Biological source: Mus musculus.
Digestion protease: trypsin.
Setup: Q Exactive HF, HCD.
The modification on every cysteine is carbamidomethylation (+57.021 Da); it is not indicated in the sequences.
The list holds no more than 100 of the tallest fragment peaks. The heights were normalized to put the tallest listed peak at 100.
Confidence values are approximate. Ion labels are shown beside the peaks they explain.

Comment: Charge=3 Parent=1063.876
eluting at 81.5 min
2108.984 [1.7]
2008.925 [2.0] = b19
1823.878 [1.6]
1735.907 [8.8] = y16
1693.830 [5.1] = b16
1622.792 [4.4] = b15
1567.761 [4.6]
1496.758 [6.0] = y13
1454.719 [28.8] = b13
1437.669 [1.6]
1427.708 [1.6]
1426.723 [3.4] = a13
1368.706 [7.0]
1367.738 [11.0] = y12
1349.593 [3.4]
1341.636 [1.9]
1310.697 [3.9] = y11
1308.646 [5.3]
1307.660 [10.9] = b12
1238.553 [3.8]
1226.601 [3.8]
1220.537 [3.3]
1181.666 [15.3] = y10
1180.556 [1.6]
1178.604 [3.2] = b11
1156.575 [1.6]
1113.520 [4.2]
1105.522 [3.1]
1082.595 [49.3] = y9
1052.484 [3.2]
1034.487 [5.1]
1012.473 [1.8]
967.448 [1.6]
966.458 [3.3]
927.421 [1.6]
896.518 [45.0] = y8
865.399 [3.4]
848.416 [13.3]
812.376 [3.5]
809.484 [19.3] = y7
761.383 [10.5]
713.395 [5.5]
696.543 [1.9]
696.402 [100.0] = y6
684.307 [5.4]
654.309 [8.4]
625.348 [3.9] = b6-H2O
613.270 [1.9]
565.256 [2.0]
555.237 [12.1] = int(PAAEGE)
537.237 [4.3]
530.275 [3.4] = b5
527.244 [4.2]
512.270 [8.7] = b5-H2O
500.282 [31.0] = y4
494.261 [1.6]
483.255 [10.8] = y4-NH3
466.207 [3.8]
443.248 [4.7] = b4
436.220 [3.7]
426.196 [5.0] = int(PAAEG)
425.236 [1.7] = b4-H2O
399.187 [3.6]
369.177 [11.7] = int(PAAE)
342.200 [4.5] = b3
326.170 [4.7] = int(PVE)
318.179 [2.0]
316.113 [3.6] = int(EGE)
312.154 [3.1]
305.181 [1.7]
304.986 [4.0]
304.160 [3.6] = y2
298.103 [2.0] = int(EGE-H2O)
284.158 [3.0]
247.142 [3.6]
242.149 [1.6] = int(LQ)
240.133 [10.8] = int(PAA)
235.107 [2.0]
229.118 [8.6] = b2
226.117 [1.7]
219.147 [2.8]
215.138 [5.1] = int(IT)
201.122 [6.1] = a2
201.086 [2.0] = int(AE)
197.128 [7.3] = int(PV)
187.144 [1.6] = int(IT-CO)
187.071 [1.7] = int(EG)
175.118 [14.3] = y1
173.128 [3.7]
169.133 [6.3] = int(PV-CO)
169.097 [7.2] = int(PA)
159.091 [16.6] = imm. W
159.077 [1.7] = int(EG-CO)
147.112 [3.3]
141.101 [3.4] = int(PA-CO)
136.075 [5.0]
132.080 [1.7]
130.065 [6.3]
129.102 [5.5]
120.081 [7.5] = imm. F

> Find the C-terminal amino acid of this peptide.
Arginine (R).

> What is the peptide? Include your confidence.
LDITSLQAAQHEFPAAEGEVWSLPVPVER (confidence 0.99)

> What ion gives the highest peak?
The peak at m/z 696.402 is y6: the last 6 residues (PVPVER), charge 1+.

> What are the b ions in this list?
b2, b3, b4, b5, b11, b12, b13, b15, b16 and b19.